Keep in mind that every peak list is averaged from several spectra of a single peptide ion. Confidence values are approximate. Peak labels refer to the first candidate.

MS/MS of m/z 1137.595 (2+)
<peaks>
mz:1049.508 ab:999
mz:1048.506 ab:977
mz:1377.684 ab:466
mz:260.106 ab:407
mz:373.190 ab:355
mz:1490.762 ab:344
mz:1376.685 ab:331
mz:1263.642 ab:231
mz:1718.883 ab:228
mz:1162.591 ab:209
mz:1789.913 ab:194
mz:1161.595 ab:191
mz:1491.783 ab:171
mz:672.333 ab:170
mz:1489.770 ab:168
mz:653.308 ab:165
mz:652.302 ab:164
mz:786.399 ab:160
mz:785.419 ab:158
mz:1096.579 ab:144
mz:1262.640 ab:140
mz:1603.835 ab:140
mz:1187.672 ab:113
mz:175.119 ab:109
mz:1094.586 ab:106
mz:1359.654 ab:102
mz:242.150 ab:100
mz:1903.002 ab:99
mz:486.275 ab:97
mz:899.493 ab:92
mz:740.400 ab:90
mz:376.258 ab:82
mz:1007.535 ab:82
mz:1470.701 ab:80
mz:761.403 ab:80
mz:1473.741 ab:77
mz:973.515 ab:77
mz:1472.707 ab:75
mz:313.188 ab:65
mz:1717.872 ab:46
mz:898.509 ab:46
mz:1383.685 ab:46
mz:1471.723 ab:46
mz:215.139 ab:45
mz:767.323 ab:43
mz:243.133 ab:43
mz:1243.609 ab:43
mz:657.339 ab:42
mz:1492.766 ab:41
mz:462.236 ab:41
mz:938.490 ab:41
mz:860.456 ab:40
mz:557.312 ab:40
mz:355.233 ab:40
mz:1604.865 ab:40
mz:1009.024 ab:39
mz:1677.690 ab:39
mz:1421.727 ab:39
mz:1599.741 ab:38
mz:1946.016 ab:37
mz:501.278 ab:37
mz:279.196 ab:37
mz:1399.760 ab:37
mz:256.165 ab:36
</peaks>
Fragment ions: 175.12 [y(1)+], 215.14 [internal TI], 242.15 [internal QI], 260.11 [b(2)+], 355.23 [internal QIL], 373.19 [b(3)+], 486.28 [b(4)+], 557.31 [b(5)+], 652.30 [y(6)+], 672.33 [b(6)+], 767.32 [y(7)+], 785.42 [b(7)+], 898.51 [b(8)+], 1048.51 [y(10)+], 1049.51 [y(10)+ iso1], 1096.58 [b(10)-NH3+], 1161.60 [y(11)+], 1162.59 [y(11)+ iso1], 1262.64 [y(12)+], 1359.65 [y(13)-NH3+], 1376.69 [y(13)+], 1377.68 [y(13)+ iso1], 1489.77 [y(14)+], 1604.87 [b(15)-H2O+], 1717.87 [y(16)+]
Rank 1: MQILADLLNTIPAIDSTAMSR [99%]
Formula: C97H168N26O32S2 | Theoretical neutral mass: 2273.1759 Da | Matched intensity: 62% | Protein match: Nicotinate-nucleotide--dimethylbenzimidazole phosphoribosyltransferase (cobT, P36562) | Protein positions: 1-21 | Protein's organism: Escherichia coli | Order taken from the database: M1-Q2, P12-I14, S16-S20

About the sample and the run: The sample was prepared from Escherichia coli. Fragmentation was carried out by HCD.